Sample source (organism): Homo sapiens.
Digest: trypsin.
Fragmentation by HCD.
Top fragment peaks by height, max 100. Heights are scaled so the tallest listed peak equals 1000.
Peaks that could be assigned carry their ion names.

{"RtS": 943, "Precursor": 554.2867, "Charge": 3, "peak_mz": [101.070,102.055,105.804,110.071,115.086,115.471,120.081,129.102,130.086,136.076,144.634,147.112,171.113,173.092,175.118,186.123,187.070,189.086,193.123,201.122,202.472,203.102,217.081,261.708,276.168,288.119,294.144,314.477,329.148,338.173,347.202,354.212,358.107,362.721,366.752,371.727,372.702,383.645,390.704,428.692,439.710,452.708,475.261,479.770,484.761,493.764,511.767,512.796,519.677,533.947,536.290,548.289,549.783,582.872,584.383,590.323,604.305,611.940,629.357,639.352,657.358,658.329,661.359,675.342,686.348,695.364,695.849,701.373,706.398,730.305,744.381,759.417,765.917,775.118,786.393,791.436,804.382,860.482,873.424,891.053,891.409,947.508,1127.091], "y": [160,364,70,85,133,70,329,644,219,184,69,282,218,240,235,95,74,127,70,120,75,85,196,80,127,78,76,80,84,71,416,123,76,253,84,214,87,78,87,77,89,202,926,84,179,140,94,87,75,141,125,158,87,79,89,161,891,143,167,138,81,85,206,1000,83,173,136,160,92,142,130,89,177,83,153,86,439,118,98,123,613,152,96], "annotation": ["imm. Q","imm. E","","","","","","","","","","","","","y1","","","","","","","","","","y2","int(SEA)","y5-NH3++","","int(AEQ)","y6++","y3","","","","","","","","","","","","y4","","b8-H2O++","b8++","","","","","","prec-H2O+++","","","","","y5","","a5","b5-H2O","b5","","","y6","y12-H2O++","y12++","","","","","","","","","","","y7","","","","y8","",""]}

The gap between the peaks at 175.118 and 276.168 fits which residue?
gap=101.050; residue=threonine (T); residue mass=101.048

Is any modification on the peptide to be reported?
Yes, record acetylation on the N-terminus.

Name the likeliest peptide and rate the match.
- (+42.01)-TKKQELSEAEQATR | 99%